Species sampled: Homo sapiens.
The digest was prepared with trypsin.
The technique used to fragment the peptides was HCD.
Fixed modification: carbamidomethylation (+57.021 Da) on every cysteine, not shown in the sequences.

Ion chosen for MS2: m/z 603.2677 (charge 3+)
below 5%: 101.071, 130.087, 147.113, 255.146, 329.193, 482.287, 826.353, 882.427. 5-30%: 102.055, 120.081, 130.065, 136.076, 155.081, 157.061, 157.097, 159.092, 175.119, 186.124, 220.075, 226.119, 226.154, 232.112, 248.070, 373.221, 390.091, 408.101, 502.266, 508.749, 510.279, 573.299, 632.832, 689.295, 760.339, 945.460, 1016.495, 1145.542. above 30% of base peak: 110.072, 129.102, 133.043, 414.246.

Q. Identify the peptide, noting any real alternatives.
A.
- GVCSCVEAGKACDPAAR, near certain

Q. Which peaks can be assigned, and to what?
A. 102.055 (imm. E) | 129.102 (a2) | 133.043 (imm. C(cam)) | 157.097 (b2) | 175.119 (y1) | 186.124 (GK internal) | 220.075 (CS-28 internal) | 248.070 (CS internal) | 390.091 (CSC-18 internal) | 408.101 (CSC internal) | 414.246 (y4) | 508.749 (y10^2) | 760.339 (y7) | 826.353 (y15^2) | 945.460 (y9) | 1016.495 (y10) | 1145.542 (y11)

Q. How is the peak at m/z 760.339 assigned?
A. The peak at m/z 760.339 belongs to y7, i.e. the last 7 residues (ACDPAAR), charge 1+.

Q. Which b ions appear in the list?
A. b2.

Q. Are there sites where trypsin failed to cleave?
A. The count is 1, after K10.